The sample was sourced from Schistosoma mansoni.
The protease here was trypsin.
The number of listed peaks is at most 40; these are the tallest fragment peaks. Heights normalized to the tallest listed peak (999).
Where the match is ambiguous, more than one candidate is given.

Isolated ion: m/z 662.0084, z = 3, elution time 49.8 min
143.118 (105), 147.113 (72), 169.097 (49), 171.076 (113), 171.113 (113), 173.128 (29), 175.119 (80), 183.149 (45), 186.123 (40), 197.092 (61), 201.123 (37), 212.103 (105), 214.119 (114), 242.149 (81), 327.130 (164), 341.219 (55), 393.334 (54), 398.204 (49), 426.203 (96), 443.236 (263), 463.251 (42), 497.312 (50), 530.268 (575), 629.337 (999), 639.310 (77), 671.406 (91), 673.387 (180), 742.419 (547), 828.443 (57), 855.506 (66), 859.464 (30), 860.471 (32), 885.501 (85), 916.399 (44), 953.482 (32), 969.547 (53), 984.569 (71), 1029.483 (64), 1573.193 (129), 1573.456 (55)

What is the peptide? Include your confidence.
VNPNDVTSSTNLLVSPNGR - 0.99

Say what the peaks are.
y1	175.119
y4	443.236
y5	530.268
y6	629.337
y7	742.419
y8	855.506
y9	969.547
b2	214.119
b6	639.310
b2-NH3	197.092
a2	186.123
internal VT-CO	173.128
internal VT	201.123
internal NP	212.103
internal PND	327.130
internal NLL	341.219
internal VSPN	398.204

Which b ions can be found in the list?
b2 and b6.

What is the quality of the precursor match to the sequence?
The calculated m/z comes out at 662.0080, for an error of +0.6 ppm.

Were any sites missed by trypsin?
None were missed.

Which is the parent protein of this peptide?
SPRY domain containing protein (A0A3Q0KUE6), residues 756 to 774; it is shared, with other genes numbering 2.